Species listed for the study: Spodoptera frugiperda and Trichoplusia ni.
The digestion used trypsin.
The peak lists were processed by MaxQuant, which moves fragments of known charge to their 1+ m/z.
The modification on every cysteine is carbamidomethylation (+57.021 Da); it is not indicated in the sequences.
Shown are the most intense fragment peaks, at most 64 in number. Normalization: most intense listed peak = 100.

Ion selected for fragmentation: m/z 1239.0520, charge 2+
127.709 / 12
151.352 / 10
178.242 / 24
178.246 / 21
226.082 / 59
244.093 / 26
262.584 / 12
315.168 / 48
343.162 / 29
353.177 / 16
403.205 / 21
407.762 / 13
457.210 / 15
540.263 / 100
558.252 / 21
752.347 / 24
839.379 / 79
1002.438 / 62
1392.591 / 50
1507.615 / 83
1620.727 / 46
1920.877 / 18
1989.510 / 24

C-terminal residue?
Arginine (R).

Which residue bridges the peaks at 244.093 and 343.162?
The difference is 99.069, which corresponds to valine (V), residue mass 99.068.

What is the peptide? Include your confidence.
[Acetyl]-SNVNTGELLDFQDYSPDHNNR, 0.99

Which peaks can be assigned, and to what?
540.263 y4, 1507.615 y12, 839.379 y7, 1002.438 y8, 226.082 b2-H2O, 1392.591 y11, 315.168 a3, 1620.727 y13, 343.162 b3, 244.093 b2, 752.347 y6, 558.252 b5, 403.205 y3, 457.210 b4

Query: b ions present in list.
b2, b3, b4 and b5.

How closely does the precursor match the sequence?
Referenced to the computed m/z of 1239.0518, the error is +0.1 ppm.

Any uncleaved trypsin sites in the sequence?
None were missed.

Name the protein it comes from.
Protein YIPF (LOC113502936, A0A7E5WJK7, Trichoplusia ni), residues 2 to 22.